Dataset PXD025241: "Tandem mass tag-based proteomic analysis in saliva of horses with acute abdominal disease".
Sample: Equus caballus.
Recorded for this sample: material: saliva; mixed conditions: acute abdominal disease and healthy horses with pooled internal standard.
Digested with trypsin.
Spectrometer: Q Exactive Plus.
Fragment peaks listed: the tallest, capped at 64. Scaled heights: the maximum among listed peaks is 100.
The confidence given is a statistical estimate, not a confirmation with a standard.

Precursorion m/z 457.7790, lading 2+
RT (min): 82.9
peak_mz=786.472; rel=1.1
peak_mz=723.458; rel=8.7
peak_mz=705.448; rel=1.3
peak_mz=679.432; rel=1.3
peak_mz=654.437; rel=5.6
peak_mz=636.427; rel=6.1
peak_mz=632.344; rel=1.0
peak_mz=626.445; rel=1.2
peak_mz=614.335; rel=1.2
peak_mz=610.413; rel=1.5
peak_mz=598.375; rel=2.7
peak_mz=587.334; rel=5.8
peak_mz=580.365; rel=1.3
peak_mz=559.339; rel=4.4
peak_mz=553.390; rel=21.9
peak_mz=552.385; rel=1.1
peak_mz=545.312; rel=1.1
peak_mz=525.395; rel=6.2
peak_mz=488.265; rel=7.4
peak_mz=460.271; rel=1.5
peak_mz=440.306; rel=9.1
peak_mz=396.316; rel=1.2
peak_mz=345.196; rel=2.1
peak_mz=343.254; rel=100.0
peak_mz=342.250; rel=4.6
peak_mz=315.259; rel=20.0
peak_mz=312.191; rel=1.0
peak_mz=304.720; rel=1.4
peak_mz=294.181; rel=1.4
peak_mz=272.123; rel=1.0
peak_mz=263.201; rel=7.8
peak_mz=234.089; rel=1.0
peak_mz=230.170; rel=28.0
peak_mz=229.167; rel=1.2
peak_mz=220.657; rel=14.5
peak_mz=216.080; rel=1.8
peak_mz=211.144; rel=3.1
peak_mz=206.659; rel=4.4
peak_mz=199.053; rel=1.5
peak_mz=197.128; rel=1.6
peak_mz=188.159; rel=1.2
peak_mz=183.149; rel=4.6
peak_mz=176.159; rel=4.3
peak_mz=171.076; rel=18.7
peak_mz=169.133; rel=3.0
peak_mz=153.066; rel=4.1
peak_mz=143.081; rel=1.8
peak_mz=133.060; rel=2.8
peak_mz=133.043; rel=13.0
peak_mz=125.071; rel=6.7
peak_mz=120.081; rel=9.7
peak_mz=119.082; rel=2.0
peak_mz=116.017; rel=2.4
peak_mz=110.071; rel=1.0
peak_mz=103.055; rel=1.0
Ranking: {"[TMT6plex]-LPASLAN": "fairly confident, 90%"}
PTMs: a TMT 6/10/11-plex tag on the N-terminus
Molecular formula: C38[13C]4H72N9[15N]O12
Mass error: -0.1 ppm
Share of listed intensity explained: 45%
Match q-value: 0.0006
Observed mass: 913.543 Da
Termini: one end was not made by the enzyme
Residues the ladder does not order: A3-S4, L5-A6
Fragment annotation: 133.060 (y1), 230.170 (cleaved tag), 315.259 (a1), 343.254 (b1), 440.306 (b2), 580.365 (b4-H2O), 598.375 (b4)